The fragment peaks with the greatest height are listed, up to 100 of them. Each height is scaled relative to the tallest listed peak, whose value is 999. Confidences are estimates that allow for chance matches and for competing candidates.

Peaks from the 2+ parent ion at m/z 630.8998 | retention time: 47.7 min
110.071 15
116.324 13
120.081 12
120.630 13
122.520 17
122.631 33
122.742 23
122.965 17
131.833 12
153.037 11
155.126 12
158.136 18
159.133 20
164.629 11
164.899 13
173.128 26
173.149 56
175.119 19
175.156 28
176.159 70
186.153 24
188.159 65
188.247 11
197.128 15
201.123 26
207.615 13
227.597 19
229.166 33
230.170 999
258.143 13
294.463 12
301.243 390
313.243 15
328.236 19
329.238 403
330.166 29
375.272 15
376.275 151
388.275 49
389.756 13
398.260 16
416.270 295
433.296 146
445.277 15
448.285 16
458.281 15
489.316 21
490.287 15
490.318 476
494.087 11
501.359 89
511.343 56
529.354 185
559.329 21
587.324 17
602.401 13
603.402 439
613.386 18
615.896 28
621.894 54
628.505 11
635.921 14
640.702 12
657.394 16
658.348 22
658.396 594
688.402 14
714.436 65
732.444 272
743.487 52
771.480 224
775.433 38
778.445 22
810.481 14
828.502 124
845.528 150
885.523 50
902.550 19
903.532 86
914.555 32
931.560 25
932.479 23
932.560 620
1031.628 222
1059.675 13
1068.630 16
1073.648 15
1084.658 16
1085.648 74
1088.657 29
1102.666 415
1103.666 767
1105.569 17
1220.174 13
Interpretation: (tmt)-VSLELGGK(tmt)
Conf.: 99%
Modified residues: a TMT 6/10/11-plex tag on the N-terminus and a TMT 6/10/11-plex tag on K8
Formula: C51[13C]8H103N11[15N]2O16
Calculated mass: 1259.7855 Da
Error: -0.3 ppm
Bond coverage: 7 of 7
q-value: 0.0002
Peak labels: 173.128 is int SL-CO, 201.123 is int SL, 230.170 is intact tag, 301.243 is a1, 329.238 is b1, 330.166 is int SLE, 376.275 is y1, 388.275 is a2, 398.260 is b2-H2O, 416.270 is b2, 433.296 is y2, 490.318 is y3, 501.359 is a3, 511.343 is b3-H2O, 529.354 is b3, 603.402 is y4, 621.894 is prec-H2O(2+), 658.396 is b4, 714.436 is y5-H2O, 732.444 is y5, 743.487 is a5, 771.480 is b5, 828.502 is b6, 845.528 is y6, 885.523 is b7, 914.555 is y7-H2O, 932.560 is y7

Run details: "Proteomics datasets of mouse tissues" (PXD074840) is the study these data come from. Taxonomy: Mus musculus. Sample details: strain: C57BL/6N; sex: male and female mixed in TMT set. Proteolysis was carried out with trypsin. Fragment spectra were generated by HCD and measured on Orbitrap Exploris 240.